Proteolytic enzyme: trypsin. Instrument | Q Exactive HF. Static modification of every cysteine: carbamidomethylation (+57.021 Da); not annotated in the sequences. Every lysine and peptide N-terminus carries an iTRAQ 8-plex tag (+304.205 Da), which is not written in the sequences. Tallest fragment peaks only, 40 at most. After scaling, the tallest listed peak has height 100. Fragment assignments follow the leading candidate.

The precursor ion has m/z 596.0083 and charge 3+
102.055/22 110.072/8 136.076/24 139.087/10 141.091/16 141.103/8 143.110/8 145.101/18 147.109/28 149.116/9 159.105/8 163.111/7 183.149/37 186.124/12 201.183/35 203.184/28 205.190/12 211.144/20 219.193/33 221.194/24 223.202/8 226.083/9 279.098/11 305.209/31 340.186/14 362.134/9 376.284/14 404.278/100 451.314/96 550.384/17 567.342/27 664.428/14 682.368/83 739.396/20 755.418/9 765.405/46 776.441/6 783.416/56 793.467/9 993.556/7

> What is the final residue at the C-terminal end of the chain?
The residue is lysine (K).

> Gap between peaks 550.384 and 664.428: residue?
Here the gap is 114.044, a match for asparagine (N) with its residue mass of 114.043.

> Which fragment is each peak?
E immonium (102.055); Y immonium (136.076); PL-CO internal (183.149); PL internal (211.144); YD internal (279.098); whole tag (305.209); PLE internal (340.186); a1 (376.284); b1 (404.278); y1 (451.314); y2 (550.384); b2 (567.342); y3 (664.428); b3 (682.368); a4 (755.418); b4-H2O (765.405); y4-NH3 (776.441); b4 (783.416); y4 (793.467); b6 (993.556)

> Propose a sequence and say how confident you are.
VYDTPLENVK
Conf.: firm, 99%